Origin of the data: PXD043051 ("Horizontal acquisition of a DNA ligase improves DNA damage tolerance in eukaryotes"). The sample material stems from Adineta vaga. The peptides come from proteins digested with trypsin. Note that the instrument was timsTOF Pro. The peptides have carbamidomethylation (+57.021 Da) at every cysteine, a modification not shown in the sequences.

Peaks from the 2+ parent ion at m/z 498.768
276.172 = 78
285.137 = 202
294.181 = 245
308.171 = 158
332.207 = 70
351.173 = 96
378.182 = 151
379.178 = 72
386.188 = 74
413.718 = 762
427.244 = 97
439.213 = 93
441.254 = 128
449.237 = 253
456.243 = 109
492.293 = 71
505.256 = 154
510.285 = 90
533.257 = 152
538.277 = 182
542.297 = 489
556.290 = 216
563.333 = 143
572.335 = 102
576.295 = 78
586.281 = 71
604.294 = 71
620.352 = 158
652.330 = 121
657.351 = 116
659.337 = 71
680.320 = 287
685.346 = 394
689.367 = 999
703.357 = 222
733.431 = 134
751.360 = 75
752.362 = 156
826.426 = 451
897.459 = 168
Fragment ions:
| m/z | ion |
|---|---|
| 276.172 | y2-H2O |
| 285.137 | int HF |
| 294.181 | y2 |
| 308.171 | b3 |
| 413.718 | y6^2 |
| 441.254 | y3 |
| 449.237 | y7^2 |
| 538.277 | b5-H2O |
| 542.297 | y4 |
| 556.290 | b5 |
| 685.346 | b6-H2O |
| 689.367 | y5 |
| 703.357 | b6 |
| 826.426 | y6 |
| 897.459 | y7 |
Plausible peptides:
#1 VAHFTFFK (confident, 99%)
Mods: none
Explained intensity: 64%
Backbone bonds with an ion: 6 of 7
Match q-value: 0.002
Measured neutral mass: 995.521 Da
Residues whose order the peaks leave open: F7-K8